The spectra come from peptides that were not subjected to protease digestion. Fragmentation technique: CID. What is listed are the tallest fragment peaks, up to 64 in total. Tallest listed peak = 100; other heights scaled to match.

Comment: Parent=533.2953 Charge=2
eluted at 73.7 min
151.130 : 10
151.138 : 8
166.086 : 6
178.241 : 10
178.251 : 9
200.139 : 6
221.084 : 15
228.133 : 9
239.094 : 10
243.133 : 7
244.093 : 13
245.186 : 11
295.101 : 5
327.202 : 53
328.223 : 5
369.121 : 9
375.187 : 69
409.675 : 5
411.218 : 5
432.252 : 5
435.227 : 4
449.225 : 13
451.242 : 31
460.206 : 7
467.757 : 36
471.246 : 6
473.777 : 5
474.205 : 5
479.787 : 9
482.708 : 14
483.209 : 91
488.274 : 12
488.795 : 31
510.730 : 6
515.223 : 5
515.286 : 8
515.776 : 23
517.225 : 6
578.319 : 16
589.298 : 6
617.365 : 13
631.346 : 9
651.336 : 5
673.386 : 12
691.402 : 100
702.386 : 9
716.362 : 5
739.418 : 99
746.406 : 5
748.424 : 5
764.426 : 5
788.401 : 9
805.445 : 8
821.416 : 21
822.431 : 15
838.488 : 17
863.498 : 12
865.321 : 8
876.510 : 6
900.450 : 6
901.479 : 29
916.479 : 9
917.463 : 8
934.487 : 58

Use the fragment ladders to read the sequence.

Precursor record: m/z 533.2953 | charge 2+ | neutral mass 1064.576 Da.

y ladder, read from the C-terminal end, beginning with water plus a proton (19.018):
y(n) 375.187: +356.169 = residues not identified by this step
y(n) 488.274: +113.087 = L/I
y(n) 651.336: +163.062 = Y
The gap from the last y ion to the whole peptide (MH+) is 414.25, which corresponds to residues not identified by this step

b ladder as read from the N-terminus, with a proton (1.007) as the base:
b(n) 328.223: +327.216 = residues not identified by this step
b(n) 578.319: +250.096 = tentatively C + F, or S + Y, order unknown
b(n) 691.402: +113.083 = L/I
b(n) 805.445: +114.043 = N
b(n) 934.487: +129.042 = E
Subtract the last b ion from the whole peptide (MH+, less water): 113.09 = L/I

From b 328.223, y 651.336 and the neutral mass: 87.03 = S

The steps fix <327.216>SYLNEL, where a mass stands for residues that they leave open. L is written for L/I.

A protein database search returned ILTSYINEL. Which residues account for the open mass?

ILT accounts for the 327.216 gap (calc. 327.216).
Its calculated mass is 1064.575 Da, and the precursor gives 1064.576.

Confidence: 0.99
Identified fragments:
- b6, 691.40
- y3, 375.19
- b8, 934.49
- b5, 578.32
- y4, 488.27
- b6-H2O, 673.39
- b8-H2O, 916.48
- b8-NH3, 917.46
- b7, 805.45
- y2-H2O, 243.13
- y4-NH3, 471.25
- y5, 651.34
- b3, 328.22